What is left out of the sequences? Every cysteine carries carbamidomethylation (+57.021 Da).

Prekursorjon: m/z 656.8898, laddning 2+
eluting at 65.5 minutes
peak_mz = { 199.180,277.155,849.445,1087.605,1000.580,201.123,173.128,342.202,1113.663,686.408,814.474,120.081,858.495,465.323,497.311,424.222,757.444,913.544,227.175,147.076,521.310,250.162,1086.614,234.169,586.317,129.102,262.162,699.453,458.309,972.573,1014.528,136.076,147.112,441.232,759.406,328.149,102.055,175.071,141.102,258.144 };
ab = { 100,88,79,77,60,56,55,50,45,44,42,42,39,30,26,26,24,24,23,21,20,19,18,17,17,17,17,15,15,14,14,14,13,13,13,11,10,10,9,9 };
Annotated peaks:
199.180  a2+
342.202  b3+
686.408  y6+
858.495  y8+
757.444  y7+
227.175  b2+
129.102  y1-H2O+
147.112  y1+
441.232  PTEI internal
328.149  PTE internal
102.055  E immonium
Peptide candidates:
1. LIDLTAPTEIVK | 0.99
Molecular formula: C60H105N13O19
Calculated monoisotopic mass: 1311.7650 Da
Explained intensity: 28%
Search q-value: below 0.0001
Source protein: Small ribosomal subunit protein uS10 domain-containing protein (SMACR_05897, A0A8S8ZYX1)
Location: 190-201
Protein's organism: Sordaria macrospora
Precursor neutral mass: 1311.765 Da
Order not shown by the fragments: P7-V11
Probably co-isolated: TVLSVDQIIVAR [z=2] - b2+ 201.123, y4+ 458.309, y6+ 699.453, y7+ 814.474, y8+ 913.544, y9+ 1000.580, y10+ 1113.663

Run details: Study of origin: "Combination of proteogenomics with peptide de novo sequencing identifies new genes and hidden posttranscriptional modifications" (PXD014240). This sample is of Sordaria macrospora origin. Sample details: strain: R19027 (wild type); genotype: wild type; genome: PRJNA391581; material: mycelium; time: 7 days; medium: BMM liquid medium; method: trypsin digestion, pH 8. Protein cleavage by trypsin.